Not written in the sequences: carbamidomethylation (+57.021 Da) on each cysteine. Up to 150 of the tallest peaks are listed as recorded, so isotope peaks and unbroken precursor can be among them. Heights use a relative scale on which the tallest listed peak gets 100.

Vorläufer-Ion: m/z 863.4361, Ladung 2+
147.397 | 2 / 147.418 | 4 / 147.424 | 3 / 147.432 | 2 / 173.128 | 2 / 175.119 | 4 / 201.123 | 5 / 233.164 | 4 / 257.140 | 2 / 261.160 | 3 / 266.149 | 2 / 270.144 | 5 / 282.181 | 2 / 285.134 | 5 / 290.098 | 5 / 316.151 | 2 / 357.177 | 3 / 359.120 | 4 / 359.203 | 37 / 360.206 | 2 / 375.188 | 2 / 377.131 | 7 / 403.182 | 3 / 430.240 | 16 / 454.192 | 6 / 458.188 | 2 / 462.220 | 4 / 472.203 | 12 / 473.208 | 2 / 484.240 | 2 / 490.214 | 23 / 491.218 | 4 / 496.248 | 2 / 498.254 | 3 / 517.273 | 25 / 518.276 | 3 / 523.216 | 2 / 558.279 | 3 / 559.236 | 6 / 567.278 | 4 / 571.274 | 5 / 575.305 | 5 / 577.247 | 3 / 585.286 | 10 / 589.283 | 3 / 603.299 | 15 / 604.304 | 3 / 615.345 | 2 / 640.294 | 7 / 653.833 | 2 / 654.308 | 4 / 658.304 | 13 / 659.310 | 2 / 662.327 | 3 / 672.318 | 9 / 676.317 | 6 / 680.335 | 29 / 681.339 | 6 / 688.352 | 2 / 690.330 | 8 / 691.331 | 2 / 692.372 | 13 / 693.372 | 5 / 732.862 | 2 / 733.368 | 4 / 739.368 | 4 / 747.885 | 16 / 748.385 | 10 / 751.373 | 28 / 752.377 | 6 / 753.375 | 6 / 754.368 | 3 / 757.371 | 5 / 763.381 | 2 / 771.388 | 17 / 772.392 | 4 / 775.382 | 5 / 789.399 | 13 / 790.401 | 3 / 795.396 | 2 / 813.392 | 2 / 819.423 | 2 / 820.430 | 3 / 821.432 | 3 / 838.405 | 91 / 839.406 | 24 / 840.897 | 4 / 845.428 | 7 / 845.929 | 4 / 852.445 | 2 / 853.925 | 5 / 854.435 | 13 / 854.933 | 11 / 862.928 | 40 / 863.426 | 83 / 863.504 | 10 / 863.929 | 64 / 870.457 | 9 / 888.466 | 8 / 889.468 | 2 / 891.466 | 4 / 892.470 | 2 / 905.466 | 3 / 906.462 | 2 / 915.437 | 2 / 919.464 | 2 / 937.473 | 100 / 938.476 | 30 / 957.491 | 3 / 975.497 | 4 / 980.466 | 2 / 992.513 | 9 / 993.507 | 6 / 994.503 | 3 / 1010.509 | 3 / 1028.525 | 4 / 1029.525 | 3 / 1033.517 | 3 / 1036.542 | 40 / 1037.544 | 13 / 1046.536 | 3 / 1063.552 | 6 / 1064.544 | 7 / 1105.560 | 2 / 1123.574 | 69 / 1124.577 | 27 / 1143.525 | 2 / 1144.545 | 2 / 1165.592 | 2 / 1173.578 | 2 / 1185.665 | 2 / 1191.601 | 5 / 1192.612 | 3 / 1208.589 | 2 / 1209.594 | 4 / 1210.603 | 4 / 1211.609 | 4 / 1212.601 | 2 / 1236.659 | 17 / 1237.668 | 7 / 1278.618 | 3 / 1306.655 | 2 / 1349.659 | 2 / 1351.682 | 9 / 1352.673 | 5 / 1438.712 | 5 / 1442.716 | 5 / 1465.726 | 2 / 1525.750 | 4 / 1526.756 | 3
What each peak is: y_1 = 175.12, y_3 = 359.20, y_4 = 430.24, y_5 = 517.27, y_6 = 680.34, y_7 = 751.37, y_8 = 838.41, y_9 = 937.47, y_10 = 1036.54, y_11 = 1123.57, y_12 = 1236.66, y_13 = 1351.68, y_14 = 1438.71, y_15 = 1525.75, y_15(2+) = 763.38, b_2 = 201.12, b_4 = 375.19, b_5 = 490.21, b_6 = 603.30, b_7 = 690.33, b_8 = 789.40, b_9 = 888.47, b_10 = 975.50, b_11 = 1046.54, b_12 = 1209.59, y_6-18 = 662.33, y_7-18 = 733.37, y_9-18 = 919.46, y_11-18 = 1105.56, y_15-18(2+) = 754.37, b_3-18 = 270.14, b_4-18 = 357.18, b_5-18 = 472.20, b_6-18 = 585.29, b_7-18 = 672.32, b_8-18 = 771.39, b_9-18 = 870.46, b_10-18 = 957.49, b_11-18 = 1028.53, b_13-18 = 1278.62, b_14-18 = 1349.66, a_2 = 173.13, a_5 = 462.22, a_6 = 575.31, prec-18(2+) = 854.44, internal SSD = 290.10, internal SDL = 316.15, internal SSSD = 377.13, internal SSDL = 403.18, y_3 iso1 = 360.21, b_5-18 iso1 = 473.21, b_5 iso1 = 491.22, y_5 iso1 = 518.28, b_6 iso1 = 604.30, y_6 iso1 = 681.34, b_7 iso1 = 691.33, y_7 iso1 = 752.38, y_7 iso2 = 753.38, b_8-18 iso1 = 772.39, b_8 iso1 = 790.40, y_8 iso1 = 839.41, prec-18(2+) iso1 = 854.93, b_9 iso1 = 889.47, y_9 iso1 = 938.48, b_11-18 iso1 = 1029.53, y_10 iso1 = 1037.54, y_11 iso1 = 1124.58, b_12 iso1 = 1210.60, b_12 iso2 = 1211.61, y_12 iso1 = 1237.67, y_15 iso1 = 1526.76
ID: LSSSDLSVVSAYSAPSR
Match probability: 99%
Other contenders: none close
Mods: none
Elemental formula: C73H120N20O28
Error: -0.3 ppm
Measured neutral mass: 1724.858 Da
Order not shown by the fragments: L1-S2, P15-S16

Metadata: Sample conditions: run type: standard. Frag. method: HCD. The sample consists of synthetic peptides.